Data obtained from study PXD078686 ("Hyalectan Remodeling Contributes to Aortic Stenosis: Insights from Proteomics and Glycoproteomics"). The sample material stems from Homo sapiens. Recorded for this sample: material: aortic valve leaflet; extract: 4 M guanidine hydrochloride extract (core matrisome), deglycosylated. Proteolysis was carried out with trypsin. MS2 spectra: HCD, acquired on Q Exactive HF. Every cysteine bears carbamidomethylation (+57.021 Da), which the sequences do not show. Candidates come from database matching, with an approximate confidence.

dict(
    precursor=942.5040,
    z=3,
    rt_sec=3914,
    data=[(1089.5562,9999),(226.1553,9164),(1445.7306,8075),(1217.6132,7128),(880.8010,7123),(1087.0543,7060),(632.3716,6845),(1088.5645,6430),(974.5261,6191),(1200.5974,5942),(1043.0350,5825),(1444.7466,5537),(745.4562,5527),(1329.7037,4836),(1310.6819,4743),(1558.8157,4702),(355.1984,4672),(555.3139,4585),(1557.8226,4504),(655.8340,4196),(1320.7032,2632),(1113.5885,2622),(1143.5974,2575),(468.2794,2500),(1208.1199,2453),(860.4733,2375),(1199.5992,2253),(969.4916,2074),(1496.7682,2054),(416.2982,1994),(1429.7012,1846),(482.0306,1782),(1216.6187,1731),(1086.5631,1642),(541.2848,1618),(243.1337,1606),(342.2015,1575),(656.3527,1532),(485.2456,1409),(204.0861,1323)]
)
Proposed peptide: SVPKEISPDTTLLDLQNNDISELRK
Assignment confidence: 99%
Competing matches: -
Modifications: none
Elemental formula: C121H205N33O44
Backbone bonds with an ion: 12 of 24
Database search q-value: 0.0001
From protein: Biglycan (BGN, P21810)
Residues the ladder does not order: S1-I6, P8-L12, S21-E22, L23-K25
Fragment assignments: internal LLD (342.2015) | internal PKE (355.1984) | y3 (416.2982) | internal PKEI (468.2794) | internal PKEIS (555.3139) | y5 (632.3716) | y11-H2O²⁺ (656.3527) | y6 (745.4562) | y7 (860.4733) | y8 (974.5261) | y18²⁺ (1043.0350) | y19²⁺ (1086.5631) | y9 (1088.5645) | y10-NH3 (1199.5992) | y10 (1216.6187) | y11 (1329.7037) | y12 (1444.7466) | b14 (1496.7682) | y13 (1557.8226) | y13 iso1 (1558.8157)